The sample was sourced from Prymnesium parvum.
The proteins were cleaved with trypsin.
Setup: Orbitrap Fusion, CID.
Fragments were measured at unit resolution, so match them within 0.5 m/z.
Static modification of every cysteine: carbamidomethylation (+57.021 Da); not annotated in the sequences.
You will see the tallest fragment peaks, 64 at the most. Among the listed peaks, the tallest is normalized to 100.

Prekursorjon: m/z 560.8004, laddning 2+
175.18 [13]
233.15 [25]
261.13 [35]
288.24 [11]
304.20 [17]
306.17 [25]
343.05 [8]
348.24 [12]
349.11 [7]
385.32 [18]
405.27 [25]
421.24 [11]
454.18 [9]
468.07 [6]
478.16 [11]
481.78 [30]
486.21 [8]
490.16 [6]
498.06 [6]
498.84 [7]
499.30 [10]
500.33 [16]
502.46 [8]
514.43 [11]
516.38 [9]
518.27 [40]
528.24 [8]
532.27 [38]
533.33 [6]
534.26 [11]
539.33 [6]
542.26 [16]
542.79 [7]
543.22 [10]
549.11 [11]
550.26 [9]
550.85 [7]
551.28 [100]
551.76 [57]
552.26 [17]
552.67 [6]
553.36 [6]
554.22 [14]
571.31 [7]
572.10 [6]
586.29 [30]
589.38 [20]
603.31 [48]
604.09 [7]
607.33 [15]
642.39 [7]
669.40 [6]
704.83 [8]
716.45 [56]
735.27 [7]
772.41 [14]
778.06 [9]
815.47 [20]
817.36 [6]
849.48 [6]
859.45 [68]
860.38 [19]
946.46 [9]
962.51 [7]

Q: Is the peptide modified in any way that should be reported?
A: No reportable modification.

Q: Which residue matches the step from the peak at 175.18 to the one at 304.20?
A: The spacing comes out at 129.02. That corresponds to glutamate (E), residue mass 129.04.

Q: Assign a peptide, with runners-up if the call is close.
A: SAFVLADLER
ID confidence: confident, 99%

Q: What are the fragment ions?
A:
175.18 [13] [y1]
233.15 [25] [n/a]
261.13 [35] [n/a]
288.24 [11] [b3-H2O]
304.20 [17] [y2]
306.17 [25] [b3]
343.05 [8] [n/a]
348.24 [12] [n/a]
349.11 [7] [n/a]
385.32 [18] [n/a]
405.27 [25] [b4]
421.24 [11] [n/a]
454.18 [9] [n/a]
468.07 [6] [n/a]
478.16 [11] [n/a]
481.78 [30] [y8^2]
486.21 [8] [n/a]
490.16 [6] [n/a]
498.06 [6] [n/a]
498.84 [7] [n/a]
499.30 [10] [n/a]
500.33 [16] [b5-H2O]
502.46 [8] [n/a]
514.43 [11] [n/a]
516.38 [9] [n/a]
518.27 [40] [b5]
528.24 [8] [n/a]
532.27 [38] [y4]
533.33 [6] [y4 iso1]
534.26 [11] [n/a]
539.33 [6] [n/a]
542.26 [16] [n/a]
542.79 [7] [n/a]
543.22 [10] [n/a]
549.11 [11] [n/a]
550.26 [9] [n/a]
550.85 [7] [n/a]
551.28 [100] [n/a]
551.76 [57] [p-H2O^2]
552.26 [17] [n/a]
552.67 [6] [n/a]
553.36 [6] [n/a]
554.22 [14] [n/a]
571.31 [7] [b6-H2O]
572.10 [6] [n/a]
586.29 [30] [y5-NH3]
589.38 [20] [b6]
603.31 [48] [y5]
604.09 [7] [n/a]
607.33 [15] [n/a]
642.39 [7] [n/a]
669.40 [6] [n/a]
704.83 [8] [n/a]
716.45 [56] [y6]
735.27 [7] [n/a]
772.41 [14] [n/a]
778.06 [9] [n/a]
815.47 [20] [y7]
817.36 [6] [b8]
849.48 [6] [n/a]
859.45 [68] [n/a]
860.38 [19] [n/a]
946.46 [9] [b9]
962.51 [7] [y8]